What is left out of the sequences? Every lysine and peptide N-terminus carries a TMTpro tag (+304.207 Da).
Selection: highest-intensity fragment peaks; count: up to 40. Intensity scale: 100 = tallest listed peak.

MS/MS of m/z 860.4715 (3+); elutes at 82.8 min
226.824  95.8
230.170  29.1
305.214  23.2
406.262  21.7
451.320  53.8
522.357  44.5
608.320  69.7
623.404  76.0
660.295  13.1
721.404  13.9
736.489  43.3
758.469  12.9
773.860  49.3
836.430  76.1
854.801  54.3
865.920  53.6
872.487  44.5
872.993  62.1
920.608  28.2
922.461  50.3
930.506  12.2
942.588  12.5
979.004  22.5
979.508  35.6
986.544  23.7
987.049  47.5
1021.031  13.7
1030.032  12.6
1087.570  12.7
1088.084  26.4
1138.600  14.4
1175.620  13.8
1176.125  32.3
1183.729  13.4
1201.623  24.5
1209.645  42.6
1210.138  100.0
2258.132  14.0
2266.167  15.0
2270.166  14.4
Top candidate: TSDLDTGSSEVQIALLTAK with a sodium ion in place of a proton (+21.982 Da); the site is not settled - 90%
Protein's organism: Bdellovibrio bacteriovorus | Precursor neutral mass: 2578.393 Da
Peak assignments: 451.320 y1 | 522.357 y2 | 623.404 y3 | 736.489 y4 | 920.608 y6 | 872.487 y14 2+ | 986.544 y16 2+ | 1087.570 y18 2+ | 406.262 b1 | 608.320 b3 | 721.404 b4 | 836.430 b5 | 854.801 p-NH3 3+ | 305.214 intact tag | 872.993 y14 2+ isotope | 987.049 y16 2+ isotope

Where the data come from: Enzymatic digestion was performed using trypsin. The data come from Orbitrap Fusion Lumos.